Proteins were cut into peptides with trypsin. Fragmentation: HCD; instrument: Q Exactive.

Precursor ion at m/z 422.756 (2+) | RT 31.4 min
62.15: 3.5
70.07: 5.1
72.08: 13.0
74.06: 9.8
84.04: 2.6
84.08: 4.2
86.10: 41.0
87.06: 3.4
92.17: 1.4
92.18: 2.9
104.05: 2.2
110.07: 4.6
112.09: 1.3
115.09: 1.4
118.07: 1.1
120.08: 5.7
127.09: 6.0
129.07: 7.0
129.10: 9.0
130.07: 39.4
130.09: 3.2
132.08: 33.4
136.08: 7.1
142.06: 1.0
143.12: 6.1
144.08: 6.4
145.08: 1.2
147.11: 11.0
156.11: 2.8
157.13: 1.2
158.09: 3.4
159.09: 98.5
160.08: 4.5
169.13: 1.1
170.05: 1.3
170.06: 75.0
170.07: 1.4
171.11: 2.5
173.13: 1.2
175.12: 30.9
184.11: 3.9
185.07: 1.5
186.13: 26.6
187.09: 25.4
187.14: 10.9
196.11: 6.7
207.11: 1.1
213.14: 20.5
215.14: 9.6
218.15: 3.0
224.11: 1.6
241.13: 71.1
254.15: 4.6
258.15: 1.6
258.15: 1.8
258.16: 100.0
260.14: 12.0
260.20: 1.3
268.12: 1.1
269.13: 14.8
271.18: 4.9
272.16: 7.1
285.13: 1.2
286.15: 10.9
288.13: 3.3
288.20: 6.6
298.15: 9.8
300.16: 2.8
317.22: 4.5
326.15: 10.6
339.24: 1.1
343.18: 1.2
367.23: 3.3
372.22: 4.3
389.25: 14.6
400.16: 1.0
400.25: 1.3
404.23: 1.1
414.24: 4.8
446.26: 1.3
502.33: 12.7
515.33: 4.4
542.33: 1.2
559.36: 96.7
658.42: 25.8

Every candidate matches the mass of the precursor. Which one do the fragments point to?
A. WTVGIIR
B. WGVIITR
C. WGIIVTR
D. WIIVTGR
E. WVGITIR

E, namely WVGITIR. Count the b and y ions that match: 4 for A, 5 for B, 2 for C, 2 for D and 8 for E.

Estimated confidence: very strong, 99%
Fragment ions:
- 72.08: imm V
- 74.06: imm T
- 86.10: imm L/I
- 112.09: imm R-17
- 143.12: internal GI-28
- 158.09: y1-17
- 159.09: imm W
- 171.11: internal GI
- 175.12: y1
- 187.14: internal IT-28
- 215.14: internal IT
- 254.15: internal GIT-18
- 258.16: a2
- 271.18: y2-17
- 272.16: internal GIT
- 286.15: b2
- 288.20: y2
- 343.18: b3
- 372.22: y3-17
- 389.25: y3
- 414.24: precursor-17^2
- 502.33: y4
- 542.33: y5-17
- 559.36: y5
- 658.42: y6